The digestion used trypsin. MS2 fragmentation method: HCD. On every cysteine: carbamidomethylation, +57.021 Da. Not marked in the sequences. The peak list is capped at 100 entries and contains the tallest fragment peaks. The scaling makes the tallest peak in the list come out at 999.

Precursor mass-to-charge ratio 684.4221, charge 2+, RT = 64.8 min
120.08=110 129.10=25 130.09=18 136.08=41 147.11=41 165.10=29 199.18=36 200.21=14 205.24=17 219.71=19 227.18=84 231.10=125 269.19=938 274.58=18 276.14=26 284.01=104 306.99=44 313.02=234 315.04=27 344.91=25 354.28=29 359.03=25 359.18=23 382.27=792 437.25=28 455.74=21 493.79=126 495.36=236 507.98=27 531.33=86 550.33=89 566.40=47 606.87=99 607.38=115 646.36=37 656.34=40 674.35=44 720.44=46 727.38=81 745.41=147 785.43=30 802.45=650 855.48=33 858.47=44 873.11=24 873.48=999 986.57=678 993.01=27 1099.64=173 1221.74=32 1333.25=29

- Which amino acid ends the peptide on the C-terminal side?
  That is lysine (K).

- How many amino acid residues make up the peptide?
  It has 12 residues.

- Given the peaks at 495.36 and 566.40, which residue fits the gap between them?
  Spacing 71.04 -> alanine (A), residue mass 71.04.

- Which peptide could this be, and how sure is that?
  #1 (ac)-LLLLAGVDRLDK 99%

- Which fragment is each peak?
  147.11 [y1+]; 531.33 [y4+]; 646.36 [y5+]; 802.45 [y7+]; 873.48 [y8+]; 437.25 [y8++]; 986.57 [y9+]; 493.79 [y9++]; 550.33 [y10++]; 606.87 [y11++]; 269.19 [b2+]; 382.27 [b3+]; 495.36 [b4+]; 566.40 [b5+]; 129.10 [y1-H2O+]; 130.09 [y1-NH3+]; 855.48 [y8-H2O+]; 354.28 [a3+]; 199.18 [int. LL-CO]; 227.18 [int. LL]; 607.38 [y11++ isotope]

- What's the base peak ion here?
  It is y8+ at m/z 873.48: the last 8 residues (AGVDRLDK), charge 1+.

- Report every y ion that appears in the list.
  y1, y4, y5, y7, y8, y9, y10 and y11.

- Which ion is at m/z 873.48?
  The annotation at m/z 873.48 is y8+, which stands for the last 8 residues (AGVDRLDK), charge 1+.